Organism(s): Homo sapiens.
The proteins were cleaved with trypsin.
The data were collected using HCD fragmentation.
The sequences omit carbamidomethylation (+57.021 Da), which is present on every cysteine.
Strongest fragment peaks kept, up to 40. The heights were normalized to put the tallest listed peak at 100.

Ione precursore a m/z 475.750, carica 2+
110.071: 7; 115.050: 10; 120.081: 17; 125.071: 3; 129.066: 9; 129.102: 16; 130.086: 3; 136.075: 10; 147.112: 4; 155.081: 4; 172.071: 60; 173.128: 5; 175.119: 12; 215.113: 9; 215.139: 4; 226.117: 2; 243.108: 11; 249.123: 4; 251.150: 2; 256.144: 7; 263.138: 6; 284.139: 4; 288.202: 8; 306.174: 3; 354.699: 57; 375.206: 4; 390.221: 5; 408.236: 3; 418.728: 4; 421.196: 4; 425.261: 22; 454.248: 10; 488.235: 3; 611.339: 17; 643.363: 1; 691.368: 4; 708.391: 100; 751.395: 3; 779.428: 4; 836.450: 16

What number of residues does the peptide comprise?
The peptide has 8 residues.

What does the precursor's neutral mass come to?
Computed: 949.485 Da. Method: (m/z − 1.00728) × 2.

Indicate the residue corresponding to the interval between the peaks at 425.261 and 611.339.
Gap 186.078: tryptophan (W), residue mass 186.079.

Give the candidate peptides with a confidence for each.
[Carbamyl]-AGAPWHLR (very high)

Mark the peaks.
m/z 708.391: y5
m/z 172.071: b2
m/z 354.699: y5(2+)
m/z 425.261: y3
m/z 611.339: y4
m/z 836.450: y7
m/z 175.119: y1
m/z 243.108: b3
m/z 115.050: b1
m/z 129.066: GA internal
m/z 215.113: a3
m/z 288.202: y2
m/z 110.071: H immonium
m/z 256.144: PW-28 internal
m/z 390.221: y6(2+)
m/z 691.368: y5-17
m/z 421.196: PWH internal
m/z 284.139: PW internal
m/z 418.728: y7(2+)
m/z 779.428: y6
m/z 306.174: y4(2+)
m/z 408.236: y3-17
m/z 226.117: GAP internal
m/z 251.150: HL internal

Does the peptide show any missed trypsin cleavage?
It has none.

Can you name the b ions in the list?
b1, b2 and b3.

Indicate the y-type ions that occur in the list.
y1, y2, y3, y4, y5, y6 and y7.

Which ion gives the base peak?
For m/z 708.391, the assignment is y5: the last 5 residues (PWHLR), charge 1+.